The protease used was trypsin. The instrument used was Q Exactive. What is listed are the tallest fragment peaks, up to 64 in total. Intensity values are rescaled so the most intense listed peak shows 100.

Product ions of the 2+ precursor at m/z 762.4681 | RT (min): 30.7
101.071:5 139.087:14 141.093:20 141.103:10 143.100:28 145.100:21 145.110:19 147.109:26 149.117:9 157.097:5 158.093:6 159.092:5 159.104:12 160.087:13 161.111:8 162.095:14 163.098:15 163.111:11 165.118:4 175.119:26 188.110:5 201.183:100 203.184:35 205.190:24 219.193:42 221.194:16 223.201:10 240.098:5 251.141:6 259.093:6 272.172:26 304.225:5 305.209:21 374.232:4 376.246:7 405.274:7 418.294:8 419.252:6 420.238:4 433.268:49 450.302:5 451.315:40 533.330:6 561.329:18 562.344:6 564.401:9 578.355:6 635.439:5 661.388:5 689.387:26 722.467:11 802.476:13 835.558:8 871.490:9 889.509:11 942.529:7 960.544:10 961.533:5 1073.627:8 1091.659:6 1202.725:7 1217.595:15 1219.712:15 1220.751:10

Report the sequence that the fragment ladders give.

Precursor m/z 762.4681, charge 2+, neutral mass 1522.922 Da.

y ladder, read from the C-terminal end, beginning with water plus a proton (19.018):
y1 451.315: +432.297 = K(+304.21)
y2 564.401: +113.086 = L/I
y3 635.439: +71.038 = A
y4 722.467: +87.028 = S
y5 835.558: +113.091 = L/I
y7 1091.659: +256.101 = perhaps Q + Q
Last y ion to MH+: 432.27 = Q with the terminal +304.21

b ladder (N-terminus first), start = proton (1.007):
b1 433.268: +432.261 = Q with the terminal +304.21
b2 561.329: +128.061 = Q
b3 689.387: +128.058 = Q
b4 802.476: +113.089 = L/I
b5 889.509: +87.033 = S
b6 960.544: +71.035 = A
b7 1073.627: +113.083 = L/I
From the last b ion to the whole peptide (MH+, less water): 432.29 = K(+304.21)

Matched to [+304.2054]-QQQLSALK[+304.2054], 1522.929 Da calc. Note that the steps do not separate L from I.

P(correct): 99%
Interpreted peaks: [(433.268, "b1"), (451.315, "y1"), (689.387, "b3"), (305.209, "tag ion"), (561.329, "b2"), (802.476, "b4"), (722.467, "y4"), (889.509, "b5"), (960.544, "b6"), (564.401, "y2"), (871.490, "b5-H2O"), (1073.627, "b7"), (835.558, "y5"), (405.274, "a1"), (942.529, "b6-H2O"), (533.330, "a2"), (1091.659, "y7"), (101.071, "imm(Q)"), (661.388, "a3"), (635.439, "y3")]